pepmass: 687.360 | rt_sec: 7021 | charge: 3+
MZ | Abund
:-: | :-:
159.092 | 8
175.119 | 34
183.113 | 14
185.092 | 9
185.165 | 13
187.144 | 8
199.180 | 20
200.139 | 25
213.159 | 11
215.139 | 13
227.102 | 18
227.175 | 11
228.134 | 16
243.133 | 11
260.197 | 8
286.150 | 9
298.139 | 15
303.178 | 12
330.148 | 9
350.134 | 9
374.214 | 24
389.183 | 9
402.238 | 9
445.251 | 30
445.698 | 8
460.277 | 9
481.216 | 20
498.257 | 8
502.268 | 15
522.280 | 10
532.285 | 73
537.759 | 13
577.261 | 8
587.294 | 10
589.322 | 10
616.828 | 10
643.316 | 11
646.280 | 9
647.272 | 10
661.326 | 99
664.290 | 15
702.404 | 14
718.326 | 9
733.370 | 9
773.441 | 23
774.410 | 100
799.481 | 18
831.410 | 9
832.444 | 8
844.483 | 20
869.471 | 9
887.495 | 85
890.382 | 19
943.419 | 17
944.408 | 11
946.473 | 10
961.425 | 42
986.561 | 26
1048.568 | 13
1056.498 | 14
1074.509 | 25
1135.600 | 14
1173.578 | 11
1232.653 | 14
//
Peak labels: [(175.12, "y1 +R"), (303.18, "y2 +Q"), (374.21, "y3 +A"), (445.25, "y4 +A"), (532.29, "y5 +S"), (661.33, "y6 +E"), (774.41, "y7 +I"), (887.50, "y8 +L"), (986.56, "y9 +V"), (228.13, "b2 +QV"), (577.26, "b5 +YGE"), (664.29, "b6 +S"), (890.38, "b8 +PE"), (961.43, "b9 +A"), (1074.51, "b10 +L"), (1173.58, "b11 +V"), (286.15, "y2-NH3"), (643.32, "y6-H2O"), (646.28, "b6-H2O"), (647.27, "b6-NH3"), (943.42, "b9-H2O"), (1056.50, "b10-H2O"), (200.14, "a2"), (185.09, "int SP"), (185.17, "int LV-CO"), (199.18, "int LI-CO"), (213.16, "int LV"), (215.14, "int IE-CO"), (227.10, "int PE"), (227.18, "int LI"), (243.13, "int IE"), (298.14, "int PEA"), (350.13, "int YGE")]
Interpretation: QVYGESPEALVLIESAAQR
Confidence in the match: 99%
Share of listed intensity explained: 70%; Bonds covered: 14 of 18; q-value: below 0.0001; From protein: Cytochrome c-type biogenesis protein CycH (cycH, Q5LQY3); Location: 388-406
Looks chimeric with: MEKIPMTPSGFAALEAELK, 3+, precursor 688.36. Ions: y2 260.20, b3 389.18, y4 460.28, b4 502.27, y5 589.32, y6 702.40, y7 773.44, b7 831.41, y8 844.48, y10 1048.57, y11 1135.60, y12 1232.65

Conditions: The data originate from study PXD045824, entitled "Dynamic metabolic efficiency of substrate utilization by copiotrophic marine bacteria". The study covers Alteromonas macleodii and Ruegeria pomeroyi DSS-3. Sample conditions: strain: DSS-3; material: cells; medium: glucose + acetate. Protease for the digest: trypsin. Instrument: Orbitrap Fusion.